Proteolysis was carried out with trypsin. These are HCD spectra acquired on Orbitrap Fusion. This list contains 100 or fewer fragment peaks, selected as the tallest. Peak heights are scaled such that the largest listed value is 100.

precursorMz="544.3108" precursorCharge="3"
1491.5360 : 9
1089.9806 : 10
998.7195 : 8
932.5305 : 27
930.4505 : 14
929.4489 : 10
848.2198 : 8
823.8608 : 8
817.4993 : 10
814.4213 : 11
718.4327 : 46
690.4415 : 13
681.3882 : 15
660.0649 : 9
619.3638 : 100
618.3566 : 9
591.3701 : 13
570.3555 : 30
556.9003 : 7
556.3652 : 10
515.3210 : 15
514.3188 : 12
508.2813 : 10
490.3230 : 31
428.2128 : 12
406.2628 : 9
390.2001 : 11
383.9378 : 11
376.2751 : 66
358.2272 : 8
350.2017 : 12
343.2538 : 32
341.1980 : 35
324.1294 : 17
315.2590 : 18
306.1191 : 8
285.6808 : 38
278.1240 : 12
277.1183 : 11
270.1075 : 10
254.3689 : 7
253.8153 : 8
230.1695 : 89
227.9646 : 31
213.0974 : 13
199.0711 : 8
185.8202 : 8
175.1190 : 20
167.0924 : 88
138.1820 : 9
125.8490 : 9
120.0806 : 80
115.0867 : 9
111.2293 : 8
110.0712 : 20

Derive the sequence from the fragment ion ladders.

The neutral mass of the precursor (m/z 544.3108, 3+) is 1629.911 Da.

y series, read from the C-terminus, beginning at water plus a proton (19.018):
y1 376.2751: +357.2573 = K(+229.16)
y2 570.3555: +194.0804 = H(+57.02)
y4 814.4213: +244.0658 = a gap that may be D + E (this step gives no order)
Difference between MH+ and the last y ion: 816.50 = a gap that this step does not resolve

With a proton (1.007) as the starting point, the b ladder from the N-terminus reads:
b1 343.2538: +342.2465 = L/I with the terminal +229.16
b2 490.3230: +147.0692 = F
b3 619.3638: +129.0408 = E
b4 718.4327: +99.0689 = V
b5 817.4993: +99.0666 = V
b6 932.5305: +115.0312 = D
From the last b ion up to MH+ less water: 680.38 = a gap that this step does not resolve

The complement of y 570.3555 lies 129.04 from b 932.5305: E

The matching sequence is [TMT6plex]-LFEVVDEH[Carbamidomethyl]K[TMT6plex], which has a calculated mass of 1629.913 Da. Telling L from I takes more than these masses.

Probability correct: 90%
What each peak is:
- imm. H, 110.07
- imm. F, 120.08
- whole tag, 230.17
- internal-FE, 277.12
- y2^2, 285.68
- internal-EH[Carbamidomethyl]-18, 306.12
- a1, 315.26
- internal-EH[Carbamidomethyl], 324.13
- y3-18^2, 341.20
- b1, 343.25
- y3^2, 350.20
- y1, 376.28
- b2, 490.32
- y2, 570.36
- a3, 591.37
- b3, 619.36
- y3-18, 681.39
- a4, 690.44
- b4, 718.43
- y4, 814.42
- b5, 817.50
- b6, 932.53